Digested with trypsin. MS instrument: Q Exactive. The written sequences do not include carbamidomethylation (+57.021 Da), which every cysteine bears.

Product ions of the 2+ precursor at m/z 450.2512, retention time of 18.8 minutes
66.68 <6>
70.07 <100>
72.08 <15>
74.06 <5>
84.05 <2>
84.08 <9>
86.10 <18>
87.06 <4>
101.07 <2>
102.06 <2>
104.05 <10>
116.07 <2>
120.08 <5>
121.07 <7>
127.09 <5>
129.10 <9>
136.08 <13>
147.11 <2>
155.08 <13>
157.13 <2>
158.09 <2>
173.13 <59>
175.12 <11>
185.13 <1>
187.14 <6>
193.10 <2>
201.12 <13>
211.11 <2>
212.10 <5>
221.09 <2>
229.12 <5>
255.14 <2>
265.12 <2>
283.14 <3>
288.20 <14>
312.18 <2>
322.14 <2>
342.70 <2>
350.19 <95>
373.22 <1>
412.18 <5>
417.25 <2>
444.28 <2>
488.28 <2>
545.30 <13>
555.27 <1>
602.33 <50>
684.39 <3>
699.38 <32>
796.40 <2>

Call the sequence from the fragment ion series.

Given a precursor m/z of 450.2512 and a charge of 2+, the neutral mass equals 898.488 Da.

y series, C-terminal end first, starting from the mass of water plus a proton (19.018):
y1 175.12: +156.10 = R
y2 288.20: +113.08 = L/I
y3 417.25: +129.05 = E
y4 488.28: +71.03 = A
y5 545.30: +57.02 = G
y6 602.33: +57.03 = G
y7 699.38: +97.05 = P
Subtracting the last y ion from MH+: 200.12 = a gap that could be L/I + S, or T + V

From these steps alone: (200.12 Da)PGGAELR. Mass does not tell L from I, so L stands for either.

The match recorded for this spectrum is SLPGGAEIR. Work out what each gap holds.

The gap of 200.12 is SL, calculated 200.116.
The peptide's calculated mass is 898.487 Da.

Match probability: 99%
Fragment matches: 70.07 imm. P, 84.05 imm. E-H2O, 86.10 imm. L/I, 102.06 imm. E, 127.09 internal PG-CO, 155.08 internal PG, 158.09 y1-NH3, 173.13 a2, 175.12 y1, 201.12 b2, 212.10 internal PGG, 283.14 internal PGGA, 288.20 y2, 350.19 y7^2, 412.18 internal PGGAE, 417.25 y3, 488.28 y4, 545.30 y5, 602.33 y6, 699.38 y7